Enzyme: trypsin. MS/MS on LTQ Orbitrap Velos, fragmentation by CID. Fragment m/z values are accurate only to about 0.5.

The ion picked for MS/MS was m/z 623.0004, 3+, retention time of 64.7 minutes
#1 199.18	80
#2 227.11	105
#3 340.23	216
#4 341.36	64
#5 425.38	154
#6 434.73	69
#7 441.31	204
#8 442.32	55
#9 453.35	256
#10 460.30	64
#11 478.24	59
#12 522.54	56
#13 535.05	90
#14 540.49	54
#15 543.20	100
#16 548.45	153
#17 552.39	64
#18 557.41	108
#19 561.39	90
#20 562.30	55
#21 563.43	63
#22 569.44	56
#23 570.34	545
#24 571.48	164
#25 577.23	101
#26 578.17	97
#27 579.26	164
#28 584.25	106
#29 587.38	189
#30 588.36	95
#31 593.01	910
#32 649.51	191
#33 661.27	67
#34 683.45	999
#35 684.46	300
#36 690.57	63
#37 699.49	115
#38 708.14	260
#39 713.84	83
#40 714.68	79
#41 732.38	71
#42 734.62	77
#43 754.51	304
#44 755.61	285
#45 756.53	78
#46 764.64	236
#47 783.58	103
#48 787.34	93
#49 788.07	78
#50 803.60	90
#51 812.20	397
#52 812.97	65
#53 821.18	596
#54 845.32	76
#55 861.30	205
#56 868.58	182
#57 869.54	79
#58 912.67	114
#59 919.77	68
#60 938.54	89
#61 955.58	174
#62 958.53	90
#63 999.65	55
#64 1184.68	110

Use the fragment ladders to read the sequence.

The precursor is at m/z 623.0004, its charge is 3+, and its neutral mass is 1865.979 Da.

The y-ion series, read from the C-terminus, with a start of 19.018 (water plus a proton):
y(n) 441.31: +422.29 = a stretch of undetermined residues
y(n) 570.34: +129.03 = E
y(n) 683.45: +113.11 = L/I
y(n) 754.51: +71.06 = A
y(n) 868.58: +114.07 = N
y(n) 955.58: +87.00 = S
MH+ exceeds the last y ion by 911.41, corresponding to a stretch of undetermined residues

Take a proton (1.007) as the start and read the b series from the N-terminus:
b(n) 340.23: +339.22 = a stretch of undetermined residues
b(n) 453.35: +113.12 = L/I
b(n) 540.49: +87.14 = S
b(n) 783.58: +243.09 = a gap that could be D + K/Q, or E + N, or G + W, or R + S
b(n) 912.67: +129.09 = E
b(n) 999.65: +86.98 = S
b(n) 1184.68: +185.03 = a gap that could be A + N, or G + K/Q

Together the steps give {339.22}LS{243.09}ESNALE{422.29}, with each open stretch written as its mass. Any L could be I.

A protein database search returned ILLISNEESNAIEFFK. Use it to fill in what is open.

ILL accounts for the 339.22 gap (calc. 339.252).
NE accounts for the 243.09 gap (calc. 243.086).
FFK accounts for the 422.29 gap (calc. 422.232).
Whole peptide: calculated 1865.977 Da, measured 1865.979.

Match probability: 0.99
Marked peaks: y3 441.31 | y4 570.34 | y5 683.45 | y6 754.51 | y7 868.58 | y7++ 434.73 | y8 955.58 | y8++ 478.24 | y9++ 543.20 | y12++ 708.14 | y13++ 764.64 | y14++ 821.18 | b3 340.23 | b4 453.35 | b5 540.49 | b7 783.58 | b8 912.67 | b9 999.65 | b10++ 557.41 | b11 1184.68 | b11++ 593.01 | b12++ 649.51 | b13++ 713.84 | b14++ 787.34 | b15++ 861.30 | y4-H2O 552.39 | y8-NH3 938.54 | y14-H2O++ 812.20 | b10-H2O++ 548.45 | a2 199.18 | a4 425.38 | y3 M+1 442.32 | y4 M+1 571.48 | y5 M+1 684.46 | y7 M+1 869.54